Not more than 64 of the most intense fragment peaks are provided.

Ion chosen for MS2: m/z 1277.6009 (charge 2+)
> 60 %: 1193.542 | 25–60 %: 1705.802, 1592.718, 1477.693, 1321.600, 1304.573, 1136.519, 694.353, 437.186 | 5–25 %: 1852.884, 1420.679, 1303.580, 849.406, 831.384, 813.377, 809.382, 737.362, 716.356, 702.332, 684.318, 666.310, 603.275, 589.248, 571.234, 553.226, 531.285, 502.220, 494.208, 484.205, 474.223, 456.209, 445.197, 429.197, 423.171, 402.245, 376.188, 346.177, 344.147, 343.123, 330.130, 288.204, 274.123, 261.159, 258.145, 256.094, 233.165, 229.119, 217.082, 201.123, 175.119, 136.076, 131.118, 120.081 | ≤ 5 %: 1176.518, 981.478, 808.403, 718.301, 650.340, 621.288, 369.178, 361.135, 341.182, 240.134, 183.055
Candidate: DIDTGSLFLDGVQGPTEDYENLR, 99%
Mods: none
Calculated monoisotopic mass: 2553.1871 Da
Error: +0.1 ppm
Share of listed intensity explained: 78%
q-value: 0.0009
Order not shown by the fragments: D1-I2, P15-E17
Peak annotations: y1 (175.119), y2 (288.204), y3 (402.245), y4 (531.285), y5 (694.353), y6 (809.382), y9 (1136.519), y10 (1193.542), y11 (1321.600), y12 (1420.679), y13 (1477.693), y14 (1592.718), y15 (1705.802), y16 (1852.884), b2 (229.119), b3 (344.147), b4 (445.197), b5 (502.220), b6 (589.248), b7 (702.332), b8 (849.406), y10-NH3 (1176.518), y11-H2O (1303.580), y11-NH3 (1304.573), b5-H2O (484.205), b6-H2O (571.234), b7-H2O (684.318), b8-H2O (831.384), a2 (201.123), a5 (474.223), int DT (217.082), int LF-CO (233.165), int GSL-H2O (240.134), int GSL (258.145), int LF (261.159), int DTGS (361.135), int FLD (376.188), Imm-F (120.081), Imm-Y (136.076)

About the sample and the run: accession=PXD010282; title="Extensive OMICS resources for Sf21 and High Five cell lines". The study's record names Spodoptera frugiperda and Trichoplusia ni. Sample details: strain: Sf21; material: cells; extract: tryptic peptides, high pH reversed-phase prefractionated; method: MaxQuant Andromeda peak list, HCD FTMS. Digestion enzyme: trypsin. Peaks come from MaxQuant's processed lists, in which most multiply charged fragments are given as 1+.